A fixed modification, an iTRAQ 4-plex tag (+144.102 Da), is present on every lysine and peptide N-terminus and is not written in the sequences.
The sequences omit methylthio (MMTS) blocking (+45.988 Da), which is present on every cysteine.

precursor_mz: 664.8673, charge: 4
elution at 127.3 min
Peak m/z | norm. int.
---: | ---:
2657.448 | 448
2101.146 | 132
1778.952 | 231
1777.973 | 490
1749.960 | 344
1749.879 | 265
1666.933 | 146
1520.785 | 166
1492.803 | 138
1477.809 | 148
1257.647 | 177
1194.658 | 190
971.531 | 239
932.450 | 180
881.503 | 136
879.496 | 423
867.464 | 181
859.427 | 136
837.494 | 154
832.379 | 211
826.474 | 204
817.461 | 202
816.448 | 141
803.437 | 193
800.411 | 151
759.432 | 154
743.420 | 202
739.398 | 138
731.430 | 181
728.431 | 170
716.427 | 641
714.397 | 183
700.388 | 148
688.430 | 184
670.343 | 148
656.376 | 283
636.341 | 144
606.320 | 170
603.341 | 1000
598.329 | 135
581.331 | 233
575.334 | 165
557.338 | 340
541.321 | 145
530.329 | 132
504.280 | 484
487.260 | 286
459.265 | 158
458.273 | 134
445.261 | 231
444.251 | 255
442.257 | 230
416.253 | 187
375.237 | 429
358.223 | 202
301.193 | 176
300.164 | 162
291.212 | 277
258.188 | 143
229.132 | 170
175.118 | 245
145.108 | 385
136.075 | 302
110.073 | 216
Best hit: IGELVAKDRESYQYLVESIR 99%
Monoisotopic mass: 2655.4476 Da | Share of listed intensity explained: 42% | Bond coverage: 10 of 19 | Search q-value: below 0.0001 | Protein: Ubiquinone/menaquinone biosynthesis C-methyltransferase UbiE (ubiE, A0A2W1KLH6) | Species: Acidithiobacillus ferrooxidans | Measured neutral mass: 2655.440 Da | Residues whose order the peaks leave open: G2-E3, V5-E10, S11-Q13, S18-I19
Fragment assignments: 175.12: y1 | 375.24: y3 | 504.28: y4 | 603.34: y5 | 716.43: y6 | 879.50: y7 | 1257.65: y10 | 258.19: b1 | 444.25: b3 | 557.34: b4 | 1777.97: b13 | 487.26: y4-NH3 | 816.45: b12-H2O++ | 1749.96: a13 | 459.27: internal AKD | 136.08: imm(Y) | 145.11: cleaved tag

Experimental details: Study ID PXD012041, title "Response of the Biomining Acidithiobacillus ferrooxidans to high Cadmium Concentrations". The sample was prepared from Acidithiobacillus ferrooxidans ATCC 53993. Cells washed, sonicated; proteins precipitated, reduced (TCEP), alkylated (MMTS), trypsin-digested, iTRAQ 4-plex labelled (114 control, 115 adapted 100 mM CdSO4, 116 75 mM CdSO4 shock), pooled; nanoLC C18 250 min gradient, TripleTOF 5600 IDA. Recorded for this sample: strain: ATCC 53993; material: cells; itraq mix: control (114), adapted to 100 mM CdSO4 (115), 60 min shock in 75 mM CdSO4 (116). The digest was prepared with trypsin. Recorded on TripleTOF 5600.